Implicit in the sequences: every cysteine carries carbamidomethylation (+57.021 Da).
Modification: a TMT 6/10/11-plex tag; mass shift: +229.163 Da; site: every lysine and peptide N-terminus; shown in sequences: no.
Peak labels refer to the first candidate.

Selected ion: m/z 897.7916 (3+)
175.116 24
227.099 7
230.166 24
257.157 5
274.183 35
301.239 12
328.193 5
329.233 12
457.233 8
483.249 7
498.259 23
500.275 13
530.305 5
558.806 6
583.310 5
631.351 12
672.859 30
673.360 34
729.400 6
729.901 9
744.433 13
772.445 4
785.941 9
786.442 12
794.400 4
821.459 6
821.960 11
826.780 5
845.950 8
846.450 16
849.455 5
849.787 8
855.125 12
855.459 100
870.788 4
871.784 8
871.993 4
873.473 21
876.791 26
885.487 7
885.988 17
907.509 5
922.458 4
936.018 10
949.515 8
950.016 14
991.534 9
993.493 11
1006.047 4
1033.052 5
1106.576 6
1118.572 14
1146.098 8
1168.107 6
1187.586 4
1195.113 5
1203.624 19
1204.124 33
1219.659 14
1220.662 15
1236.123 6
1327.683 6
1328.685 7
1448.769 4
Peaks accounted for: y(1) 175.116, y(2) 274.183, y(4) 500.275, b(1) 329.233, b(3) 530.305, b(4) 631.351, b(5) 744.433, b(6) 873.473, b(8)++ 558.806, b(10)++ 672.859, b(11)++ 729.400, b(12)++ 785.941, b(13)++ 821.459, b(14)++ 885.487, b(15)++ 949.515, y(2)-NH3 257.157, y(4)-NH3 483.249, y(5)-CH4SO 583.310, b(6)-H2O 855.459, b(10)-NH3 1327.683, a(1) 301.239, cleaved tag 230.166, b(10)++ iso1 673.360, b(11)++ iso1 729.901, b(12)++ iso1 786.442, b(13)++ iso1 821.960, b(15)++ iso1 950.016, b(10)-NH3 iso1 1328.685
Sequence: VSNTLESRLDLIAQQM(+15.99)M(+15.99)PEVR
Match probability: 0.99
PTMs: oxidation on M16 and oxidation on M17 | Molecular formula: C110[13C]4H196N31[15N]O38S2 | Theoretical neutral mass: 2690.3934 Da | Error: -15.0 ppm | Bonds covered: 15 of 20 | Neutral mass: 2690.353 Da | Order not fixed by the main ion series: S2-N3, S7-R8, L9-D10, P18-E19

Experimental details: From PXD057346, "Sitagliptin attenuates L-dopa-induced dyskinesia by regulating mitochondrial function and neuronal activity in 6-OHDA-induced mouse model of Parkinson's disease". The biological source of the sample is Mus musculus. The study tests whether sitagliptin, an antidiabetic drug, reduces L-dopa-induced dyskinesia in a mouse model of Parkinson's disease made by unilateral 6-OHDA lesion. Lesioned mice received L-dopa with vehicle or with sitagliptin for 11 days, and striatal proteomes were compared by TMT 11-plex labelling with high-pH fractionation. Conditions of this sample: run type: fraction series; material: striatum; mixed conditions: vehicle + L-dopa and sitagliptin + L-dopa; fraction: fraction 05. The enzyme used for digestion was trypsin. Acquired on Orbitrap Exploris 240 with HCD.